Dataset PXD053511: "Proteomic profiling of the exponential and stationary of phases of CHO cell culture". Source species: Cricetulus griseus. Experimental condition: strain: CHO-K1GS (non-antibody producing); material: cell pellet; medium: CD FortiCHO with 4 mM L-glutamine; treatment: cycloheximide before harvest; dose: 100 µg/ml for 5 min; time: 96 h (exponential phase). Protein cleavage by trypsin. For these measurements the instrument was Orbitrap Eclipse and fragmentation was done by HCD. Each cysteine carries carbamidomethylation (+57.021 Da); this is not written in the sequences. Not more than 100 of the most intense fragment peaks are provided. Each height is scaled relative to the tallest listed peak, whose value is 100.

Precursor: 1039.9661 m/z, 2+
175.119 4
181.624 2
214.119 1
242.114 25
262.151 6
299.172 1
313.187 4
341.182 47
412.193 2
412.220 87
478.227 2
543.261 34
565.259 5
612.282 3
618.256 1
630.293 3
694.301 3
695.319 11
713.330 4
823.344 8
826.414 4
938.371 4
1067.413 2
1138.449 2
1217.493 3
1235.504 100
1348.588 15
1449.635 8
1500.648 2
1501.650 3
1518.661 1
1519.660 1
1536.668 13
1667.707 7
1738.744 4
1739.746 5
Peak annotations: y1 at 175.12, a2 at 214.12, b2 at 242.11, y2 at 262.15, QVA internal at 299.17, a3 at 313.19, b3 at 341.18, b4 at 412.22, y4 at 478.23, b5 at 543.26, y5 at 565.26, b6-H2O at 612.28, y11^2 at 618.26, b6 at 630.29, y6 at 694.30, b7-H2O at 713.33, y7 at 823.34, b8-H2O at 826.41, y8 at 938.37, y9 at 1067.41, y10 at 1138.45, y11-H2O at 1217.49, y11 at 1235.50, y12 at 1348.59, y13 at 1449.64, y14-H2O at 1518.66, y14-H2O isotope at 1519.66, y14 at 1536.67, y15 at 1667.71, y16 at 1738.74, y16 isotope at 1739.75
Interpretation: (ac)-AQVAMSTLPAEDEESSESR (0.99)
Elemental formula: C83H135N23O37S
Precursor mass error: +3.2 ppm
Explained intensity: 95%
Bonds covered: 16 of 18
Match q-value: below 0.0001
Measured neutral mass: 2077.918 Da